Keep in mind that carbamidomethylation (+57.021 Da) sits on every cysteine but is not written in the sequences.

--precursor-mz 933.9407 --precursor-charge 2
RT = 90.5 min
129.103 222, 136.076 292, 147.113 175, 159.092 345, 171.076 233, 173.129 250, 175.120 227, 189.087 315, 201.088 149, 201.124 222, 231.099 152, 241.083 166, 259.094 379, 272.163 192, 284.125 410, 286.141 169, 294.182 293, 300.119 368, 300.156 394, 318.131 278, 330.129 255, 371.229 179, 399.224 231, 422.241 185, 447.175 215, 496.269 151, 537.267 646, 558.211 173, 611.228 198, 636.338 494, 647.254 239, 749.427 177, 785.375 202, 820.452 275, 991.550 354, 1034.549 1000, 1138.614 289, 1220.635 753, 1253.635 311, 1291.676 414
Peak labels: 129.103 y1-H2O, 147.113 y1, 159.092 W immonium, 171.076 b2-H2O, 189.087 b2, 201.088 int. EA, 231.099 int. EE-CO, 241.083 int. EE-H2O, 259.094 int. EE, 286.141 int. VDA, 294.182 y2, 300.119 b3-H2O, 300.156 int. DAI, 318.131 b3, 330.129 int. EEA, 399.224 int. VDAI, 422.241 y3, 447.175 b4, 537.267 y4, 558.211 b5-H2O, 636.338 y5, 647.254 b6, 749.427 y6, 820.452 y7, 1034.549 y9, 1220.635 y10, 1291.676 y11
Interpretation: TSEEEAWVDAIVDQFK
Match confidence: 0.99
Modifications: none | Formula: C83H123N19O30 | Calculated monoisotopic mass: 1865.8683 Da | Cleavages seen: 13 of 15 | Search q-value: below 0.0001

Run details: Protease used: trypsin. Ion dissociation was performed by HCD.